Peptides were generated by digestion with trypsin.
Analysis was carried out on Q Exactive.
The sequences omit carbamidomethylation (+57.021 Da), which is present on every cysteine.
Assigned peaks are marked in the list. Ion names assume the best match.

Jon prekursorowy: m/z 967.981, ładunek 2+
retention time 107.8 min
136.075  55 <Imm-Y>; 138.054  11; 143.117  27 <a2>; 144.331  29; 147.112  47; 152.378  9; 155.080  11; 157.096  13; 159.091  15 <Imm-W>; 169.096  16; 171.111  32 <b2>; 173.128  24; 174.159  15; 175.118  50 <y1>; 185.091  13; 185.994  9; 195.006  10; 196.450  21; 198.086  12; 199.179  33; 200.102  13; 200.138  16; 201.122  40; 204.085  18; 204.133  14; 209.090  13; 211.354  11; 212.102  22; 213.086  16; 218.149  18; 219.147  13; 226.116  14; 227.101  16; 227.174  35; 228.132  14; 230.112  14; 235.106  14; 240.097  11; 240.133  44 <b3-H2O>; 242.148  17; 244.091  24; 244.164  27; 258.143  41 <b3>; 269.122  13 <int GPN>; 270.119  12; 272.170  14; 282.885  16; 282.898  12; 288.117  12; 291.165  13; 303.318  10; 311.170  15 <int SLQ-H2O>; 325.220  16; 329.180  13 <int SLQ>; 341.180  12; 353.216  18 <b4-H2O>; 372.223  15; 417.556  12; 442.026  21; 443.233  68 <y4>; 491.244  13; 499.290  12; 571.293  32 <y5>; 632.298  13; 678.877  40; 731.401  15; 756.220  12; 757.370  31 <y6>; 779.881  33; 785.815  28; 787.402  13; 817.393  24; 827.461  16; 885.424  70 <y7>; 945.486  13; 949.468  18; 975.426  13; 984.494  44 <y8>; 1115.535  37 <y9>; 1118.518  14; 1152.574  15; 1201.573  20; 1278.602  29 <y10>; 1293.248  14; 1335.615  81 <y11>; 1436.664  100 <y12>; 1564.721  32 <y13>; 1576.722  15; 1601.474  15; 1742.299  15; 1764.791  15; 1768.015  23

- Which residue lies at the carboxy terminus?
  Arginine (R)

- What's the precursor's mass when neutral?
  In daltons, 1933.947, from (m/z − 1.00728) × 2.

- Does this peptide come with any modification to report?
  Nope.

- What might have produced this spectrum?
  AVSLQTGYMVQWQGPNR
Assignment confidence: 0.99

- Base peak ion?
  At m/z 1436.664 the ion is y12, which denotes the last 12 residues (TGYMVQWQGPNR), charge 1+.

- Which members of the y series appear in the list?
  y1, y4, y5, y6, y7, y8, y9, y10, y11, y12 and y13.

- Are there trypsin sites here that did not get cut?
  No missed sites.

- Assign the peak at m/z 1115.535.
  It is y9 at m/z 1115.535: the last 9 residues (MVQWQGPNR), charge 1+.